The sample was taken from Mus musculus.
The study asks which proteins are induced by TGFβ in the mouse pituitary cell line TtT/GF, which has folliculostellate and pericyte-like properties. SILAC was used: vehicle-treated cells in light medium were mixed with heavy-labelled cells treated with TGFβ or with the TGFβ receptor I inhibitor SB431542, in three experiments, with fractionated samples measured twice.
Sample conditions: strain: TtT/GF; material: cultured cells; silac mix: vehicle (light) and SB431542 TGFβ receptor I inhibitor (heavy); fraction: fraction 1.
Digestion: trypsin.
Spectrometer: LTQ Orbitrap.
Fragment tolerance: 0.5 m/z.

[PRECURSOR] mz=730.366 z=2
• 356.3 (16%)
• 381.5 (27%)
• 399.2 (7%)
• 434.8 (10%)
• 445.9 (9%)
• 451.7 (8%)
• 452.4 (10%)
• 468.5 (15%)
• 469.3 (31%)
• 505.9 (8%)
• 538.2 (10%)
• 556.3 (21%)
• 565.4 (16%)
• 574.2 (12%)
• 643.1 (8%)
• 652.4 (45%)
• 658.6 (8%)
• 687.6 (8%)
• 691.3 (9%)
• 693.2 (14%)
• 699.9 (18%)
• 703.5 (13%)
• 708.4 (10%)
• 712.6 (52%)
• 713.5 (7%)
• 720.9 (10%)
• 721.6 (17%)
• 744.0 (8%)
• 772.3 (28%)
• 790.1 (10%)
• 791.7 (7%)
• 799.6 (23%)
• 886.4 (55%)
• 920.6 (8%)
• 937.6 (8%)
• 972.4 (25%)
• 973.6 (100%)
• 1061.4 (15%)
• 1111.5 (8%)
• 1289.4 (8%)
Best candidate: EEDLSSFSIADLK[Label:13C(6)], probability 0.99
Calculated monoisotopic mass: 1458.7185 Da
Matched intensity: 53%
Cleavages seen: 7 of 12
Protein match: Leukotriene A-4 hydrolase (Lta4h, P24527)
Species: Mus musculus
Order not fixed by the main ion series: E1-L4, D11-K13
Peak annotations: 356.3 is b3-H2O, 381.5 is y3, 434.8 is y8-H2O^2, 452.4 is y4, 469.3 is b4-H2O, 556.3 is b5-H2O, 565.4 is y5, 574.2 is b5, 652.4 is y6, 721.6 is prec-H2O^2, 799.6 is y7, 886.4 is y8, 973.6 is y9